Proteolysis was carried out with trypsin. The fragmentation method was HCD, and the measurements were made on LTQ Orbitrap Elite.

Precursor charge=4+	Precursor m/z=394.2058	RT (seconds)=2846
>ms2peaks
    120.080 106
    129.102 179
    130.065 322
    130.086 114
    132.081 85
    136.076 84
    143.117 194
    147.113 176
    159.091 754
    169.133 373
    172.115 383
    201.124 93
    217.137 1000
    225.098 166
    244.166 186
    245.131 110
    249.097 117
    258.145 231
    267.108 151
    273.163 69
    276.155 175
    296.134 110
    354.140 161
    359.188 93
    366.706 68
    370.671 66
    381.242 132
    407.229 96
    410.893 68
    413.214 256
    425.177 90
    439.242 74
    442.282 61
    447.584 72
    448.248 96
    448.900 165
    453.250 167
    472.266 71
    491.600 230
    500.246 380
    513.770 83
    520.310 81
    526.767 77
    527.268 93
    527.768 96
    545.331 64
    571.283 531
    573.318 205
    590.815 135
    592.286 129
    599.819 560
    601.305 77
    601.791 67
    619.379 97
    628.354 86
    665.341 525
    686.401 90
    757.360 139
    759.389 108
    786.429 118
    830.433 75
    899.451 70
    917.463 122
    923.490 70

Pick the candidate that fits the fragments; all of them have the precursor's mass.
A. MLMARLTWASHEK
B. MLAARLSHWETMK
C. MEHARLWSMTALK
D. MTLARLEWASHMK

Result: A, MLMARLTWASHEK.

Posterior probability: 99%
Assignments: y1 at 147.113 | y2 at 276.155 | y3 at 413.214 | y4 at 500.246 | y5 at 571.283 | y6 at 757.360 | y10^2+ at 599.819 | y11^2+ at 665.341 | b2 at 245.131 | y1-H2O at 129.102 | y1-NH3 at 130.086 | y2-H2O at 258.145 | y6-NH3^2+ at 370.671 | y10-H2O^2+ at 590.815 | a2 at 217.137 | int(SH) at 225.098 | int(HE-H2O) at 249.097 | int(HE) at 267.108 | int(ASH) at 296.134 | int(SHE) at 354.140 | int(MAR) at 359.188 | int(ASHE) at 425.177 | immonium W at 159.091